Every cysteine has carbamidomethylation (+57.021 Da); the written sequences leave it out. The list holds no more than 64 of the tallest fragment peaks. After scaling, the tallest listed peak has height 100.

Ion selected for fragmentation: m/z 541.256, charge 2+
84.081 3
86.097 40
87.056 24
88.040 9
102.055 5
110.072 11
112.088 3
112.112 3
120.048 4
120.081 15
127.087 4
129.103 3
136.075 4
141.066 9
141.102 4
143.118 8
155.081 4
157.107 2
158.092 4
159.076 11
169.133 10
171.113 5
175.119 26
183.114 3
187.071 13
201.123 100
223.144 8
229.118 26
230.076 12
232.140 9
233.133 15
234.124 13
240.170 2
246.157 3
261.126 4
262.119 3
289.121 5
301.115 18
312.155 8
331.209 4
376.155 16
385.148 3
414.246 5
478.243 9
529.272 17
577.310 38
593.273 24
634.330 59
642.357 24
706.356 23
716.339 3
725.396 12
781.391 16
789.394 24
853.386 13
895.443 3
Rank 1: DIM[Oxidation]IDM[Oxidation]VGR, probability 85%; alternatively DLM[Oxidation]LDM[Oxidation]VGR, probability 10%
I/L variants: identical fragment masses.
Modifications: oxidation on M3 and oxidation on M6
Formula: C43H76N12O16S2
Theoretical neutral mass: 1080.4944 Da
Explained intensity: 54%
Bonds covered: 7 of 8
Precursor neutral mass: 1080.497 Da
Peak labels (best match): y1 +R = 175.119, y2 +G = 232.140, y3 +V = 331.209, y4 +M[Oxidation] = 478.243, y5 +D = 593.273, y6 +I = 706.356, y7 +M[Oxidation] = 853.386, b2 +DI = 229.118, b3 +M[Oxidation] = 376.155, y1-H2O = 157.107, y1-NH3 = 158.092, y4-CH4SO = 414.246, y5-CH4SO = 529.272, y6-CH4SO = 642.357, y7-CH4SO = 789.394, b3-CH4SO = 312.155, a1 = 88.040, a2 = 201.123, internal IM[Oxidation]-CO = 233.133, internal IM[Oxidation] = 261.126, imm. L/I = 86.097, imm. R-NH3 = 112.088

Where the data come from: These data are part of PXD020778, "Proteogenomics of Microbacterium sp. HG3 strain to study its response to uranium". The biological material was derived from Microbacterium sp. Recorded for this sample: strain: HG3. Digestion enzyme: trypsin. For these measurements the instrument was Q Exactive HF.